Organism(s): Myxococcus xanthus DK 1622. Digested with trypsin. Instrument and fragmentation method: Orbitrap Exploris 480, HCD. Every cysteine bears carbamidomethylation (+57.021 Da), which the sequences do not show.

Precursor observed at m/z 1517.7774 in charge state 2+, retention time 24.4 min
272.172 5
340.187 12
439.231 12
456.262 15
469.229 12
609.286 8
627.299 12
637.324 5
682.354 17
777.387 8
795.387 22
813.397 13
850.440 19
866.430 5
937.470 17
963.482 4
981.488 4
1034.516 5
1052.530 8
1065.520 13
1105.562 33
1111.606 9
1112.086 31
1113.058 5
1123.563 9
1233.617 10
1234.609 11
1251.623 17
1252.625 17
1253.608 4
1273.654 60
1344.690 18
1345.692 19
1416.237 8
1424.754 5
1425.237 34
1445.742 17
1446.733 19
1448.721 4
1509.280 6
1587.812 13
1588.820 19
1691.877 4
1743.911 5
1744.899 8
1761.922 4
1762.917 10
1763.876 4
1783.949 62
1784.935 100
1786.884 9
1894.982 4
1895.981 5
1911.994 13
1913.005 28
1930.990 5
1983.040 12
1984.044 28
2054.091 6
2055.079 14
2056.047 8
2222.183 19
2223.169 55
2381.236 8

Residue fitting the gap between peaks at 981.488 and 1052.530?
The interval measures 71.042 and matches alanine (A), residue mass 71.037.

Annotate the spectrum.
y2 +PR 272.172
y4 +PS 456.262
y6 +PE 682.354
y8 +PA 850.440
y9 +S 937.470
y11 +PA 1105.562
y13 +PA 1273.654
y14 +A 1344.690
y15 +T 1445.742
y17 +AA 1587.812
y19 +PV 1783.949
y20 +Q 1911.994
y21 +A 1983.040
y22 +A 2054.091
y24 +PA 2222.183
y30²⁺ 1424.754
b8 813.397
b10 +PA 981.488
b11 +A 1052.530
b12 +A 1123.563
b13 +Q 1251.623
b19 1761.922
y4-NH3 439.231
y20-NH3 1894.982
y30-NH3²⁺ 1416.237
b6-H2O 637.324
b8-H2O 795.387
b10-H2O 963.482
b11-H2O 1034.516
b13-H2O 1233.617
b13-NH3 1234.609
b19-H2O 1743.911
b19-NH3 1744.899
parent-NH3²⁺ 1509.280
int PLE 340.187
int PLEE 469.229
int PLEEGT 627.299
b13+i 1252.625
y14+i 1345.692
y17+i 1588.820
y20-NH3+i 1895.981
y20+i 1913.005

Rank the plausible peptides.
#1 SVPLEEGTPAAAQPVAATAPAPASPAPEPSPR	99%

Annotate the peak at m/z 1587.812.
The peak at m/z 1587.812 comes from y17, that is, the last 17 residues (AATAPAPASPAPEPSPR), charge 1+.

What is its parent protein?
D-alanine-D-alanine ligase family protein (MXAN_4097, Q1D4Z8), residues 693 to 724.